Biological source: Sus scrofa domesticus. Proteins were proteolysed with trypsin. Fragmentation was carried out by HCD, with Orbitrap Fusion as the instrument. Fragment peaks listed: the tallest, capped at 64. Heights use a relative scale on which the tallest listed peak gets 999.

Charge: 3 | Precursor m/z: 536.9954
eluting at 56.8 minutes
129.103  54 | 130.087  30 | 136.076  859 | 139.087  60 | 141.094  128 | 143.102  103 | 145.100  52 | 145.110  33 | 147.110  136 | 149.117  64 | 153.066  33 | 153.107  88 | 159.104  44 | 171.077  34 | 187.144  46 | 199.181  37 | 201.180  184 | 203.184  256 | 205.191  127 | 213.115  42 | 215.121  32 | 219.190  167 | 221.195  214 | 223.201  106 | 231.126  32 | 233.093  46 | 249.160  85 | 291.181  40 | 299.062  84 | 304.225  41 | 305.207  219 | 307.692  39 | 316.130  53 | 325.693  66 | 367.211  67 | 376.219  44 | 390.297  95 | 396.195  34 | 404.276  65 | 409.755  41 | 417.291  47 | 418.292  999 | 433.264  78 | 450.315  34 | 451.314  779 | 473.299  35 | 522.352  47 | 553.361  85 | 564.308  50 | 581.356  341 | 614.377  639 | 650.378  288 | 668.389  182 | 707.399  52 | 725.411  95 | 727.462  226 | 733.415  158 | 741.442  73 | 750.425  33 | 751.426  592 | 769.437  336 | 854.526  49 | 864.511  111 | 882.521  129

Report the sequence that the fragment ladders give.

Precursor (3+) at m/z 536.9954: neutral mass 1607.964 Da.

y ions read from the C-terminal end; the starting point is water plus a proton (19.018):
y1 451.314: +432.296 = K(+304.21)
y2 614.377: +163.063 = Y
y3 727.462: +113.085 = L/I
The whole peptide (MH+) lies 881.51 above the last y ion, matching an open gap

b ladder (N-terminus first), start = proton (1.007):
b1 418.292: +417.285 = L/I with the terminal +304.21
b2 581.356: +163.064 = Y
b3 668.389: +87.033 = S
b4 769.437: +101.048 = T
b5 882.521: +113.084 = L/I
Subtract the last b ion from the whole peptide (MH+, less water): 708.44 = an open gap

The peptide assignment is (+304.21)-LYSTILYK(+304.21), for which the calculated mass is 1607.975 Da. Caveat: nothing in these steps tells L from I.

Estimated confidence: 99%
Annotated peaks: 418.292 (b1), 136.076 (immonium Y), 451.314 (y1), 614.377 (y2), 751.426 (b4-H2O), 581.356 (b2), 769.437 (b4), 650.378 (b3-H2O), 727.462 (y3), 668.389 (b3), 882.521 (b5), 864.511 (b5-H2O), 390.297 (a1), 553.361 (a2), 741.442 (a4), 854.526 (a5), 307.692 (y2^2)